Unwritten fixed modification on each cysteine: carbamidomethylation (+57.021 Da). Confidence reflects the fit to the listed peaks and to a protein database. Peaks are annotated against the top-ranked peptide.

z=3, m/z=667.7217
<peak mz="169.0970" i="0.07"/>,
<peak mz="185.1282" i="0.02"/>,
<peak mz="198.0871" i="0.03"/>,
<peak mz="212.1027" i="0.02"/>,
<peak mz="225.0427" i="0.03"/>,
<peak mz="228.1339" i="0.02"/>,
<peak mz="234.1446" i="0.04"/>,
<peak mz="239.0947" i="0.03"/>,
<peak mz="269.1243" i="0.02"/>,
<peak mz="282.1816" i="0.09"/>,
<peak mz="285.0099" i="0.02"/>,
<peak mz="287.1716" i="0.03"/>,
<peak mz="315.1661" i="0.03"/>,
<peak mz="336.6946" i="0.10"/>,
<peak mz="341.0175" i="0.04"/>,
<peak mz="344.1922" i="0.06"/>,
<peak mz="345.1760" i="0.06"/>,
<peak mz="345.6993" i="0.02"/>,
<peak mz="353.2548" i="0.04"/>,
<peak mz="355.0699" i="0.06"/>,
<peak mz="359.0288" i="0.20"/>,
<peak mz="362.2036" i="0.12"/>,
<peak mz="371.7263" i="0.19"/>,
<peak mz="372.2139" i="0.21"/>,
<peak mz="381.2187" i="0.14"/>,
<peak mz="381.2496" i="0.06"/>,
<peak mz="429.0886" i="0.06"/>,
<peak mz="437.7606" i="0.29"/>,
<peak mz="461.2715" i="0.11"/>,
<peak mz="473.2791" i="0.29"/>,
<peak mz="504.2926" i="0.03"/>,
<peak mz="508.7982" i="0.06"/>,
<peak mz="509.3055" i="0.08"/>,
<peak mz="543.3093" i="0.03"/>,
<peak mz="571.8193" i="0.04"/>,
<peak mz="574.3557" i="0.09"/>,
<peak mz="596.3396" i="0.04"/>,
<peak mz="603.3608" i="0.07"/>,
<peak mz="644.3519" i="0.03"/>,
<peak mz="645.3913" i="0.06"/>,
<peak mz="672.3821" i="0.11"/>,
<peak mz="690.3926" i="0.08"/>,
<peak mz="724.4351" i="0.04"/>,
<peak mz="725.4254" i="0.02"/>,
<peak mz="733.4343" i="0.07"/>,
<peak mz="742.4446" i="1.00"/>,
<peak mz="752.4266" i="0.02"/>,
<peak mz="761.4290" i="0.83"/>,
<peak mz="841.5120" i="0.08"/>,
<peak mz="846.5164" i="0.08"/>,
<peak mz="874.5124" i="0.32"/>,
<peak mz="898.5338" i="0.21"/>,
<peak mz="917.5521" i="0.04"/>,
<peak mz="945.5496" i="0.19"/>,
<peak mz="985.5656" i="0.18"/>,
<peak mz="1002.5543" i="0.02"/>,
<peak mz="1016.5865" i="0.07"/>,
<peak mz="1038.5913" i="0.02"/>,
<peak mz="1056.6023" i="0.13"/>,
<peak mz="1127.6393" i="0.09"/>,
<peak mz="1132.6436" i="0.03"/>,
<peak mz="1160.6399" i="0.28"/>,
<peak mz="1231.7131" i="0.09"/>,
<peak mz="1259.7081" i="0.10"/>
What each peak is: y2 at 234.1446, y3 at 362.2036, y4 at 461.2715, y5 at 574.3557, y6 at 645.3913, y7 at 742.4446, y7++ at 371.7263, y8 at 841.5120, y9 at 898.5338, y10 at 985.5656, y11 at 1056.6023, y12 at 1127.6393, b4 at 504.2926, b5 at 603.3608, b6 at 690.3926, b6++ at 345.6993, b7 at 761.4290, b7++ at 381.2187, b8 at 874.5124, b8++ at 437.7606, b9 at 945.5496, b9++ at 473.2791, b10 at 1016.5865, b10++ at 508.7982, b12 at 1160.6399, b13 at 1259.7081, y3-H2O at 344.1922, y3-NH3 at 345.1760, y7-H2O at 724.4351, y11-H2O at 1038.5913, b6-H2O at 672.3821, b6-H2O++ at 336.6946, b7-H2O++ at 372.2139, b11-H2O++ at 543.3093, b12-H2O++ at 571.8193, a7 at 733.4343, a8 at 846.5164, a9 at 917.5521, a12 at 1132.6436, a13 at 1231.7131, int(PA) at 169.0970, int(AL) at 185.1282, int(VQ) at 228.1339, int(PAL) at 282.1816, int(VQS) at 315.1661, int(VPAL) at 381.2496, int(PALVQ) at 509.3055, int(PALVQS) at 596.3396
Proposed sequence: RYALVSAIAASGVPALVQSK
Certainty: 0.99
Other contenders: none close
Explained intensity: 91% | Bond coverage: 15 of 19 | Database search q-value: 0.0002

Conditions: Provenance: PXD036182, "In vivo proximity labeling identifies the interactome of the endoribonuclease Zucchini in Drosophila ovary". Sampled organism(s): Drosophila melanogaster. Conditions of this sample: material: ovary; extract: streptavidin-enriched biotinylated peptides. The peptides come from proteins digested with trypsin. Instrument = Orbitrap Eclipse; fragmentation = HCD.